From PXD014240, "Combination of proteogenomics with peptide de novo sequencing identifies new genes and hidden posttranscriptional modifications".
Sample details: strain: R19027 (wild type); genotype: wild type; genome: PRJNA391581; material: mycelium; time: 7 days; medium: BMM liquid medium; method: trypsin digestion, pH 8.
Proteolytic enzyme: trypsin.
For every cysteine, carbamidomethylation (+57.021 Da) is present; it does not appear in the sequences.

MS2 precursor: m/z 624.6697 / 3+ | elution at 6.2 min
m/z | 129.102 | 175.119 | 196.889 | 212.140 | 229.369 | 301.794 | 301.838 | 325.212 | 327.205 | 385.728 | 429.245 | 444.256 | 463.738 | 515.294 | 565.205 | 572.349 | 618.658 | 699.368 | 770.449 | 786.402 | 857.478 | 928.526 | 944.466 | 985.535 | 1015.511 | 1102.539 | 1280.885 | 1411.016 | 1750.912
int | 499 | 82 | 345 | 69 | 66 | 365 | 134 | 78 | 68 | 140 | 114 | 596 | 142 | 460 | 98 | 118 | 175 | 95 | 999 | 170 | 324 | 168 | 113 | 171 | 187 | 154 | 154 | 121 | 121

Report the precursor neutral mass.
1870.987 Da = 3 × (m/z − 1.00728).

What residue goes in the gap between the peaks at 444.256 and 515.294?
The interval measures 71.038 and matches alanine (A), residue mass 71.037.

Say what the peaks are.
y1 +R 175.119, y5 572.349, y7 +PT 770.449, y7++ 385.728, y8 +S 857.478, y8++ 429.245, y9 +A 928.526, y10 +G 985.535, b4 444.256, b5 +A 515.294, b7 +PS 699.368, b8 +S 786.402, b10 +TG 944.466, b11 +A 1015.511, b12 +S 1102.539, b10-H2O++ 463.738, parent-H2O+++ 618.658

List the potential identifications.
  RTSVAPSSTGASPTKPATR [0.99]

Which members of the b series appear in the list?
b4, b5, b7, b8, b10, b11 and b12.

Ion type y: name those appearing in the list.
y1, y5, y7, y8, y9 and y10.

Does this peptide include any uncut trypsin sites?
Missed after R1; count 1.